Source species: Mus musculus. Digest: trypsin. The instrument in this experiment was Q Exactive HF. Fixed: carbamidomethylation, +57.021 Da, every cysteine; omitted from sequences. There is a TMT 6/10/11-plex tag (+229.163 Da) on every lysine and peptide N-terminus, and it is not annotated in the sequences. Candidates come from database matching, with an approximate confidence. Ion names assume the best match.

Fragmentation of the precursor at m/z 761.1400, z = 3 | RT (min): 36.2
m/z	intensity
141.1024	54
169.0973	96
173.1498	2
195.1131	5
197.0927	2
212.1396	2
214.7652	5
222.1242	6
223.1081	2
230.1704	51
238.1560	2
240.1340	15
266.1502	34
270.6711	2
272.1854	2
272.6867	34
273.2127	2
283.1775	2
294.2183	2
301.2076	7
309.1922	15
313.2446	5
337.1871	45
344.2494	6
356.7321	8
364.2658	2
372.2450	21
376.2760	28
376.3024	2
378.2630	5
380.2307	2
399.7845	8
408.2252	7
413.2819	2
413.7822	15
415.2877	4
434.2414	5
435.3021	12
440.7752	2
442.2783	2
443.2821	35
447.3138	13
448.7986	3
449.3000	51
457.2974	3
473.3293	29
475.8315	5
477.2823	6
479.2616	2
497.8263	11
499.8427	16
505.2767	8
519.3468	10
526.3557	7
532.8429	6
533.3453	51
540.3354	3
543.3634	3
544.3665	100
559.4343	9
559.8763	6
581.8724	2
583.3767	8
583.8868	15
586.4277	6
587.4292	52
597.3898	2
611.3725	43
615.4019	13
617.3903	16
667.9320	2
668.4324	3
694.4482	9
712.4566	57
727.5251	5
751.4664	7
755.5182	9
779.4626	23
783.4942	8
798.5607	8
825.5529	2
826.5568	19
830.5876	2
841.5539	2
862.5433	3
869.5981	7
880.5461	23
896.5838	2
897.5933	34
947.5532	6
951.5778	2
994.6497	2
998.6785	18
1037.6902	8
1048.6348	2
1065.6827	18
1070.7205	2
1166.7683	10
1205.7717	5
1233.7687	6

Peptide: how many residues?
18 residues in total.

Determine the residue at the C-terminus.
Lysine, i.e. K.

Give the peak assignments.
376.28 y1 +K; 447.31 y2 +A; 544.37 y3 +P; 272.69 y3^2; 615.40 y4 +A; 712.46 y5 +P; 356.73 y5^2; 783.49 y6 +A; 880.55 y7 +P; 440.78 y7^2; 951.58 y8 +A; 1048.63 y9 +P; 587.43 b1 +K; 294.22 b1^2; 755.52 b3 +PA; 378.26 b3^2; 826.56 b4 +A; 413.78 b4^2; 897.59 b5 +A; 449.30 b5^2; 994.65 b6 +P; 497.83 b6^2; 1065.68 b7 +A; 533.35 b7^2; 581.87 b8^2 +P; 1233.77 b9 +A; 617.39 b9^2; 526.36 y3-H2O; 597.39 y4-H2O; 559.43 a1; 727.53 a3; 798.56 a4; 869.60 a5; 1037.69 a7; 1205.77 a9; 141.10 int. PA-CO; 169.10 int. PA; 240.13 int. PAA; 266.15 int. PAP; 337.19 int. APAP; 408.23 int. PAAAP; 434.24 int. PAPAP; 479.26 int. PAAAPA; 505.28 int. PAPAPA; 230.17 tag ion

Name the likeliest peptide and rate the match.
1. KPAAAPAPAPAPAPAPAK 0.99

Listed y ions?
y1, y2, y3, y4, y5, y6, y7, y8 and y9.

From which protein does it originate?
Myosin light chain 1/3, skeletal muscle isoform (Myl1, P05977), residues 9 to 26.

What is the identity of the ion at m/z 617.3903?
The ion at m/z 617.3903 is b9^2, corresponding to the first 9 residues (KPAAAPAPA), charge 2+.